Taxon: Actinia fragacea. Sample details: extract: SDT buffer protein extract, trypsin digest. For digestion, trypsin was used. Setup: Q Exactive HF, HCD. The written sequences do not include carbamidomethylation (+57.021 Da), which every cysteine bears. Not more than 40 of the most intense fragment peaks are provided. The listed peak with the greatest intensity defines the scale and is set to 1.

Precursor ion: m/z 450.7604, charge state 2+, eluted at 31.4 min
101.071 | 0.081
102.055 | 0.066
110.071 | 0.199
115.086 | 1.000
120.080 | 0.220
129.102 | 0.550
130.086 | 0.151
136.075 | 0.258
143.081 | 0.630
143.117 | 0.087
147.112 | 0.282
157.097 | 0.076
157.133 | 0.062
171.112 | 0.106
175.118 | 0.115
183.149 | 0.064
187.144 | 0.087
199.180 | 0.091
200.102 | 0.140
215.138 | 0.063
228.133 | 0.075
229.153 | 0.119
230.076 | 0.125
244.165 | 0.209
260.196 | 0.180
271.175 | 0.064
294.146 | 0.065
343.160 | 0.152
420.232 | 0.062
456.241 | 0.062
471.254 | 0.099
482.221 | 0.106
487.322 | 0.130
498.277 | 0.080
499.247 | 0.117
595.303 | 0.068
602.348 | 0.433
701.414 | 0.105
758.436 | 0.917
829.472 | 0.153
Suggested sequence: AAGVDNLLK [99%]
Elemental formula: C39H69N11O13; Monoisotopic mass: 899.5076 Da; Explained intensity: 70%; Backbone bonds with an ion: 7 of 8; From protein: Alpha-adducin-like (LOC116296815, A0A6P8HWJ8); Protein positions: 306-314; Neutral mass: 899.506 Da; Stretches of unproven order: N6-L7
Assigned peaks: [(115.086, "a2"), (129.102, "y1-18"), (130.086, "y1-17"), (143.081, "b2"), (147.112, "y1"), (157.097, "GV internal"), (200.102, "b3"), (228.133, "NL internal"), (230.076, "DN internal"), (244.165, "y4^2"), (260.196, "y2"), (343.160, "DNL internal"), (456.241, "DNLL internal"), (487.322, "y4"), (602.348, "y5"), (701.414, "y6"), (758.436, "y7"), (829.472, "y8")]